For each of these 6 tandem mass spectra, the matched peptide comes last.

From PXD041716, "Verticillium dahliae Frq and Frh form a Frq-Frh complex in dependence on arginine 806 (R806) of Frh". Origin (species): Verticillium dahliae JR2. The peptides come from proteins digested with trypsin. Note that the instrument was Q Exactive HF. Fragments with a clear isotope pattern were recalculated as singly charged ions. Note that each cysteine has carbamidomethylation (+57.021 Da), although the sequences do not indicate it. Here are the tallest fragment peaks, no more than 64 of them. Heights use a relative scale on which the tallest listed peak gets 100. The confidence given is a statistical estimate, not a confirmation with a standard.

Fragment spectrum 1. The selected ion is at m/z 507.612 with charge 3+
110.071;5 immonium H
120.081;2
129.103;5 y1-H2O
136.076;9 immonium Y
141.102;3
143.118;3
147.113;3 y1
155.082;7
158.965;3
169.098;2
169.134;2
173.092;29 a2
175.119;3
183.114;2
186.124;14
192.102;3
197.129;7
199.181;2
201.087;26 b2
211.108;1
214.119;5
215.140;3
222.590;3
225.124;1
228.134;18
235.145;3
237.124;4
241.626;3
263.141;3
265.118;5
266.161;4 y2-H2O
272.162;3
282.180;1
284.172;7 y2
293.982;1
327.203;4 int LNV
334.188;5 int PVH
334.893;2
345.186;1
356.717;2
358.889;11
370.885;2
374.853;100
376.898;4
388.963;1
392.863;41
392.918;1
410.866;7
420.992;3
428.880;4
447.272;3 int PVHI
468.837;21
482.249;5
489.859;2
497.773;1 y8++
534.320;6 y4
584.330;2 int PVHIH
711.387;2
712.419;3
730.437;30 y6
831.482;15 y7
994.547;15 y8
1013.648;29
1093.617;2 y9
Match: AELNVYTPVHIHK, probability 0.99

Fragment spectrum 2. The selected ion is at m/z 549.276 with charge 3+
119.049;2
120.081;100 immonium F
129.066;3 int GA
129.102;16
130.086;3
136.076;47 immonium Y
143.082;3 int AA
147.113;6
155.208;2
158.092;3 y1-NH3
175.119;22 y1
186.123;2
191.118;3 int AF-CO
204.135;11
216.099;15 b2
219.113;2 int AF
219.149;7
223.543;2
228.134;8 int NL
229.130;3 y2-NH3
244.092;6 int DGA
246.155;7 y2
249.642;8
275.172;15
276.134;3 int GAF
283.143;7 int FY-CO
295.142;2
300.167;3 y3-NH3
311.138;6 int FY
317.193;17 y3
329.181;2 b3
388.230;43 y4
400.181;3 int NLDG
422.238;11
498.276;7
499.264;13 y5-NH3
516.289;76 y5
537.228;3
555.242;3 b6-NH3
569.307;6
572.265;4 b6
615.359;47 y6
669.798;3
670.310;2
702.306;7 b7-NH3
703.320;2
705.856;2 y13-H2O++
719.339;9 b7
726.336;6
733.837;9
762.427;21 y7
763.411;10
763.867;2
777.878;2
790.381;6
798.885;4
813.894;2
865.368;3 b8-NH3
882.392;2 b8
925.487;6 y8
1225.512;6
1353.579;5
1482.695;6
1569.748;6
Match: TNLDGAFYFVQAAAR picked at isotope +2, probability 0.90

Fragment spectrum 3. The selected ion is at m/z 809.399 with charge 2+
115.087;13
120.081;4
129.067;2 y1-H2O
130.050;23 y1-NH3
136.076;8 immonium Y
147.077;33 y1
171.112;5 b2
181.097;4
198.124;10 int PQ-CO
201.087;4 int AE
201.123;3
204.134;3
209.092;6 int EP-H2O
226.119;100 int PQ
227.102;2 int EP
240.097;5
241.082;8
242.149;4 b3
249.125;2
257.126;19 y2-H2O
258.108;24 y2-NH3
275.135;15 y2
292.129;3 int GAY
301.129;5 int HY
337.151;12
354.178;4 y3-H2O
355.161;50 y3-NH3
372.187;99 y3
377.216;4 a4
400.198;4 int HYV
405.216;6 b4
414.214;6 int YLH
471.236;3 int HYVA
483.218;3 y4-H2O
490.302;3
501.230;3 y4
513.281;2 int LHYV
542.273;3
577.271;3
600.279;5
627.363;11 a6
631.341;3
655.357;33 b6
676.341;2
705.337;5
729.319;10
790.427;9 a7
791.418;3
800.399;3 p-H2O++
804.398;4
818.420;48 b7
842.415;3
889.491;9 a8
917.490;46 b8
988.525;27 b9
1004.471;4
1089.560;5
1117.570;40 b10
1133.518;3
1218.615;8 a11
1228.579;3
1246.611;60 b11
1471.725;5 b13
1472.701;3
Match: LGAYLHYVAEEPQQ, probability 0.95

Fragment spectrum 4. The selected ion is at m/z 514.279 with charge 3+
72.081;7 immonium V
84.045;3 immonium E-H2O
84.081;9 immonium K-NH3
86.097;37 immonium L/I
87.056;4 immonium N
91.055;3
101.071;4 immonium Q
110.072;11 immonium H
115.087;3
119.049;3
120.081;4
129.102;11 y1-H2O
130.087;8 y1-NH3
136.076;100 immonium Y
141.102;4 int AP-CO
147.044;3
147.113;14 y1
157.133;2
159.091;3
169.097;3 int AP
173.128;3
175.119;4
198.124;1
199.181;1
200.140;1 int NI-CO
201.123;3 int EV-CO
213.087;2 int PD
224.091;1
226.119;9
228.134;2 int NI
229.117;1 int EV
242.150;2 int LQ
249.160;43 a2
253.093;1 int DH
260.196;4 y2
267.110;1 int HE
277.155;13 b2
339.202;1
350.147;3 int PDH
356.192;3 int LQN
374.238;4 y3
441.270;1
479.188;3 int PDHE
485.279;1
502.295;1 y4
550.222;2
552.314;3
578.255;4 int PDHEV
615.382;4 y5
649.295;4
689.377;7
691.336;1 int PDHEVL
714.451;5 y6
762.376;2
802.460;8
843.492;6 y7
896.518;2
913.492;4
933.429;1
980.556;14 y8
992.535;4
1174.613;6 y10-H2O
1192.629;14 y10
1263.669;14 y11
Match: YLAPDHEVLQNIK picked at isotope +1, probability 0.99

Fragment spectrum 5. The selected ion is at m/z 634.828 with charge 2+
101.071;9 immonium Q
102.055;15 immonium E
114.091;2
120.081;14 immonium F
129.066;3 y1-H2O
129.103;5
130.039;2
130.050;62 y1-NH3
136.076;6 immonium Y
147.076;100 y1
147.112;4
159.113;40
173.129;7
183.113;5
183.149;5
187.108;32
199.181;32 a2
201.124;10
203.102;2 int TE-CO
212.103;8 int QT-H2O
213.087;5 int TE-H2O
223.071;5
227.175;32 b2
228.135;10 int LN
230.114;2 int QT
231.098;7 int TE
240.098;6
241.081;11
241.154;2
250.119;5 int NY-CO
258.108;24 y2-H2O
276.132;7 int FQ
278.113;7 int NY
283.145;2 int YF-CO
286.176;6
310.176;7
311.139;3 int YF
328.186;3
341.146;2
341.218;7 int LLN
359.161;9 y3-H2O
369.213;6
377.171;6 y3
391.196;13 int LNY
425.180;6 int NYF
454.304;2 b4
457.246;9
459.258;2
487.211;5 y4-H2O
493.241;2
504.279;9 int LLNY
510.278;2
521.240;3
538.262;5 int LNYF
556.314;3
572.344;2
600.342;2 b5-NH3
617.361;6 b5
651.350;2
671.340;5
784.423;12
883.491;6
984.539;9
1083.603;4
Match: ILLNYFQTEQ, probability 0.98

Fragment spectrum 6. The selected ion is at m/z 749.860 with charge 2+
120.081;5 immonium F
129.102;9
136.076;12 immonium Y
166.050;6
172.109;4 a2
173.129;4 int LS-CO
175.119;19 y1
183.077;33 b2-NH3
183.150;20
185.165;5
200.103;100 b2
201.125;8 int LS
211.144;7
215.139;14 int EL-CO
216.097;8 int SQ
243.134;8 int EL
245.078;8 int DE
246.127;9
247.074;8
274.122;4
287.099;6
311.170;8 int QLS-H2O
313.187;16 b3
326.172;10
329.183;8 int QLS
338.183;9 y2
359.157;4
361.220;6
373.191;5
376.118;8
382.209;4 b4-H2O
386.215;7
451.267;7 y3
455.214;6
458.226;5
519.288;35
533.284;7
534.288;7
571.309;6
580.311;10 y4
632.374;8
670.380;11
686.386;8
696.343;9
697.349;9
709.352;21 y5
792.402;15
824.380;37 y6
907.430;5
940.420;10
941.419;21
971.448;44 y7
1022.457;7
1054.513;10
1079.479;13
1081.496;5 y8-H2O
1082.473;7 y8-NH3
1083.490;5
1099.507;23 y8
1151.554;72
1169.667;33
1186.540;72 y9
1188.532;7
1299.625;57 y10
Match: AQLSQFDEELYR, probability 0.99